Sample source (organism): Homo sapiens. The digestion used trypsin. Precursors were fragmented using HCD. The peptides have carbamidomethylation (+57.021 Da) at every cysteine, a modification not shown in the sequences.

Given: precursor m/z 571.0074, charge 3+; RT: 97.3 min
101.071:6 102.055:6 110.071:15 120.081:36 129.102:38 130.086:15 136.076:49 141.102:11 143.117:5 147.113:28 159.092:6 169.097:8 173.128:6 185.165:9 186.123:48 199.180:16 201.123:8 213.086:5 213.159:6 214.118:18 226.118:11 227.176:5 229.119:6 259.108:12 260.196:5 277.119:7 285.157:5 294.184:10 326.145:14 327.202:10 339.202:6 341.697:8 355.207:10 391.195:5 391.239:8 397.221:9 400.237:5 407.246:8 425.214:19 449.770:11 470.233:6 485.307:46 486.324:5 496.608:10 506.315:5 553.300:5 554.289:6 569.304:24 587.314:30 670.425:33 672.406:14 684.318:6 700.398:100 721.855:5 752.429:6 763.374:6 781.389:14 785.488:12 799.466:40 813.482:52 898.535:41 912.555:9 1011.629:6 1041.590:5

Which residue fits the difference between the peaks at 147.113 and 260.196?
It works out to 113.083, which fits leucine or isoleucine (L/I) (residue mass 113.084).

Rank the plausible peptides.
RESLTLIVEGKPQIK - confident, 99%

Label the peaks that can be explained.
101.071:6 [Imm-Q] 102.055:6 [Imm-E] 110.071:15 [unknown] 120.081:36 [unknown] 129.102:38 [y1-18] 130.086:15 [y1-17] 136.076:49 [unknown] 141.102:11 [unknown] 143.117:5 [unknown] 147.113:28 [y1] 159.092:6 [unknown] 169.097:8 [unknown] 173.128:6 [int(SL-28)] 185.165:9 [int(IV-28)] 186.123:48 [int(GK)] 199.180:16 [int(LI-28)] 201.123:8 [int(SL)] 213.086:5 [unknown] 213.159:6 [int(IV)] 214.118:18 [unknown] 226.118:11 [int(PQ)] 227.176:5 [int(LI)] 229.119:6 [int(VE)] 259.108:12 [unknown] 260.196:5 [y2] 277.119:7 [unknown] 285.157:5 [b5-18(2+)] 294.184:10 [unknown] 326.145:14 [unknown] 327.202:10 [y6-17(2+)] 339.202:6 [int(PQI)] 341.697:8 [b6-18(2+)] 355.207:10 [unknown] 391.195:5 [unknown] 391.239:8 [unknown] 397.221:9 [unknown] 400.237:5 [y7(2+)] 407.246:8 [b7(2+)] 425.214:19 [unknown] 449.770:11 [y8(2+)] 470.233:6 [unknown] 485.307:46 [y4] 486.324:5 [unknown] 496.608:10 [unknown] 506.315:5 [y9(2+)] 553.300:5 [unknown] 554.289:6 [unknown] 569.304:24 [b5-18] 587.314:30 [b5] 670.425:33 [y6] 672.406:14 [a6] 684.318:6 [unknown] 700.398:100 [b6] 721.855:5 [unknown] 752.429:6 [unknown] 763.374:6 [unknown] 781.389:14 [unknown] 785.488:12 [a7] 799.466:40 [y7] 813.482:52 [b7] 898.535:41 [y8] 912.555:9 [b8] 1011.629:6 [unknown] 1041.590:5 [b9]

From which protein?
CD166 antigen (ALCAM, Q13740), residues 405 to 419.

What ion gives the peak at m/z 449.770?
Peak at m/z 449.770, assigned y8(2+): the last 8 residues (VEGKPQIK), charge 2+.

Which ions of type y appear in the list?
y1, y2, y4, y6, y7, y8 and y9.

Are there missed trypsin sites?
1, located after R1.